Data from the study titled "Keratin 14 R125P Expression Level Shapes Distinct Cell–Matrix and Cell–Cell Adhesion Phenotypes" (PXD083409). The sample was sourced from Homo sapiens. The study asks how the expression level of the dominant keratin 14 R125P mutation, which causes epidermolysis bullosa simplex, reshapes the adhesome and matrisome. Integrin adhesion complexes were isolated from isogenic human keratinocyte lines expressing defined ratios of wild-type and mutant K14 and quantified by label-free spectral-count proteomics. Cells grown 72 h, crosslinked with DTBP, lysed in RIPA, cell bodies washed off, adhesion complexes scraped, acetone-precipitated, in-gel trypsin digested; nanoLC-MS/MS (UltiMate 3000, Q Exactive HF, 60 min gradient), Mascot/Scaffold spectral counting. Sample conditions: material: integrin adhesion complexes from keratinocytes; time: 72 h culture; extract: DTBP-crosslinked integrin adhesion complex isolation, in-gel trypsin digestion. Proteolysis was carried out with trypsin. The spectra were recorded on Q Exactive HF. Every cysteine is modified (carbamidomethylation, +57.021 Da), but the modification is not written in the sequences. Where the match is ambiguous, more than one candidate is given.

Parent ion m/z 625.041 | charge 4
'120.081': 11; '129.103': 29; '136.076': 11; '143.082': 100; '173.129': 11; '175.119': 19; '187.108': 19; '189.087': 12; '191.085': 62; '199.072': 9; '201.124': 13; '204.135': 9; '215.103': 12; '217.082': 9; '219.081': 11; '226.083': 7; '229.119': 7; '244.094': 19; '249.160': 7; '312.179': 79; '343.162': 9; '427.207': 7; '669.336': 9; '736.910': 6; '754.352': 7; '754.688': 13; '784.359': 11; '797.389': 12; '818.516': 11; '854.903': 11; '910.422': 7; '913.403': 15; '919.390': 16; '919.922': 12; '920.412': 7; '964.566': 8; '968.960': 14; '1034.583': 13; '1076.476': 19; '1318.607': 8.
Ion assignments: 175.119 -> y1 +R, 312.179 -> y2 +H, 427.207 -> y3 +N[Deamidated], 669.336 -> y5 +EI, 784.359 -> y6 +D, 913.403 -> y7 +E, 1076.476 -> y8 +Y, 1318.607 -> y10 +NK, 797.389 -> y12^2 +FK, 854.903 -> y13^2 +D, 968.960 -> y15^2 +VE, 219.081 -> b2 +SM, 910.422 -> y14-18^2, 191.085 -> a2, 187.108 -> DV-28 internal, 201.124 -> VE-28 internal, 215.103 -> DV internal, 229.119 -> VE internal, 244.094 -> QD internal, 343.162 -> QDV internal, 120.081 -> Imm-F, 136.076 -> Imm-Y
Interpretation: SMQDVVEDFKNKYEDEIN[Deamidated]HR
Est. probability: 99%
Other candidates: n/a
Calculated mass: 2496.1227 Da
Explained intensity: 58%
Cleavages seen: 12 of 19
Protein match: Keratin, type II cytoskeletal 7 (KRT7, P08729)
Position in protein: 168-187
Order not fixed by the main ion series: S1-M2, Q3-V5, V6-E7, F9-K10, N11-K12, E16-I17